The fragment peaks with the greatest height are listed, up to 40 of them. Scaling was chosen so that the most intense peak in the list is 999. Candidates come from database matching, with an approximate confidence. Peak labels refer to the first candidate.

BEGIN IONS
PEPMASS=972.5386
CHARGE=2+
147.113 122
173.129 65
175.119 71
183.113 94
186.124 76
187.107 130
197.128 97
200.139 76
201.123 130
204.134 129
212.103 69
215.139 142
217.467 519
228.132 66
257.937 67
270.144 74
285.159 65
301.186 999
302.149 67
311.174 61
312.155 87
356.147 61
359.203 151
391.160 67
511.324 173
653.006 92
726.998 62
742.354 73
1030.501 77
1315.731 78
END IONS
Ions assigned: 147.113 = y1+ +K, 204.134 = y2+ +G, 301.186 = y3+ +P, 511.324 = y5+ +PI, 1315.731 = y12+, 187.107 = b2+ +VS, 186.124 = y2-H2O+, 173.129 = int. VT-CO, 183.113 = int. VT-H2O, 197.128 = int. TL-H2O, 201.123 = int. VT, 215.139 = int. TL, 391.160 = int. FQD
Proposed sequence: VSVTLETFQDLSLPIPGK
Conf.: 90%
Other candidates: -
Formula: C89H146N20O28; Precursor error: +0.6 ppm; Intensity explained: 57%; Bond coverage: 6 of 17

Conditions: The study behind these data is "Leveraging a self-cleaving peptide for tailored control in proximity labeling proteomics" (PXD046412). Material from Homo sapiens was analysed. The sample: material: cells; extract: streptavidin pull-down of biotinylated proteins. Proteins were subjected to digestion with trypsin. Instrument | Q Exactive HF. Charge deconvolution was applied to those fragments whose charge was readable.